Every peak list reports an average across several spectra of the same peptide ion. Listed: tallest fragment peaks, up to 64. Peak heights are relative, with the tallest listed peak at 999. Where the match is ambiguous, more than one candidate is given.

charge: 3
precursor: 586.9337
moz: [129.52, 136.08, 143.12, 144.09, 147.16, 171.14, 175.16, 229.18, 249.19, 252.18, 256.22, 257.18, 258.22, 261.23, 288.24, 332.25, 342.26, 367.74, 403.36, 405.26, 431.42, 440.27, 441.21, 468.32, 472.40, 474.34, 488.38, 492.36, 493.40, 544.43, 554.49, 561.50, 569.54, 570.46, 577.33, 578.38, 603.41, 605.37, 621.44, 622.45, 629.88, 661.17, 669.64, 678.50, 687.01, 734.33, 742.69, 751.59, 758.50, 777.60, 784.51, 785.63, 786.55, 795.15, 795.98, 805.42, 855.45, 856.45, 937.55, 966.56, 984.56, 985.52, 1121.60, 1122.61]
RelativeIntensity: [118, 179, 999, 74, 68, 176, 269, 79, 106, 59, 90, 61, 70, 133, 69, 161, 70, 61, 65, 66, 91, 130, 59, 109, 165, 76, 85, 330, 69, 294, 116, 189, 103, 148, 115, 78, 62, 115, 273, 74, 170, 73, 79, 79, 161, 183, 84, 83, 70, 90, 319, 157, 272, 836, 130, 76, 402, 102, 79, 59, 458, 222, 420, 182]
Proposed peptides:
* GLSENHHEAYESMVR (confident)
PTMs: none; Explained intensity: 64%
What each peak is: 175.16 is y1; 405.26 is y3; 492.36 is y4; 621.44 is y5; 784.51 is y6; 855.45 is y7; 984.56 is y8; 1121.60 is y9; 561.50 is y9(2+); 629.88 is y10(2+); 687.01 is y11(2+); 751.59 is y12(2+); 795.15 is y13(2+); 171.14 is b2; 258.22 is b3; 488.38 is b9(2+); 256.22 is y2-H2O; 474.34 is y4-H2O; 603.41 is y5-H2O; 966.56 is y8-H2O; 758.50 is b7-NH3; 143.12 is a2; 136.08 is imm. Y; 493.40 is y4+i; 622.45 is y5+i; 785.63 is y6+i; 856.45 is y7+i; 985.52 is y8+i; 1122.61 is y9+i

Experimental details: The origin of the sample is Zea mays. The technique used to fragment the peptides was HCD. Low-resolution MS/MS; allow 0.5 m/z on fragment masses.